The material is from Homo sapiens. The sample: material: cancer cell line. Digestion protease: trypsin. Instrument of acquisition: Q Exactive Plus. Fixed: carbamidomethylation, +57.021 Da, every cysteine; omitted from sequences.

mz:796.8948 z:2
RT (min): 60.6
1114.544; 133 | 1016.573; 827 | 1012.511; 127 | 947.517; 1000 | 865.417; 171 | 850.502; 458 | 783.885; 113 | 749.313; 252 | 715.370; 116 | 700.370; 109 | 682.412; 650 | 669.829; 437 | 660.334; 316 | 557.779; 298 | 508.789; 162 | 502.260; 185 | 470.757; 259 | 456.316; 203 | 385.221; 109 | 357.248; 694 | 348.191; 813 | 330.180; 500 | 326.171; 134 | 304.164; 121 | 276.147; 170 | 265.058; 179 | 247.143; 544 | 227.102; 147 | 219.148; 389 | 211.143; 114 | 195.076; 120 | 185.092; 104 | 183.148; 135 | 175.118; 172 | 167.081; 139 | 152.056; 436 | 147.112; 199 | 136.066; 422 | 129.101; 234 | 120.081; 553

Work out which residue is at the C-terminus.
That is lysine (K).

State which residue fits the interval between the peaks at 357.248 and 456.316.
Measured gap 99.068 versus residue mass 99.068: a match to valine (V).

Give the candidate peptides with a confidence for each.
VFTMPS[Phospho]PAPEVPLK - 99%

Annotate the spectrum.
y10-H3PO4 (1016.573), b3 (348.191), y3 (357.248), y6 (682.412), immonium F (120.081), b2 (247.143), b3-H2O (330.180), y8 (850.502), a2 (219.148), y10^2+ (557.779), y1-H2O (129.101), y4 (456.316), y1 (147.112), int PS[Phospho] (265.058), y10-H3PO4^2+ (508.789), int PE (227.102), int PL-CO (183.148), int PEV (326.171), y10 (1114.544), int PL (211.143)

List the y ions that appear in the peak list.
y1, y3, y4, y6, y8 and y10.

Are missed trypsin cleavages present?
None were missed.

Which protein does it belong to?
Nuclear pore complex protein Nup98-Nup96 (NUP98, P52948), residues 1094 to 1107.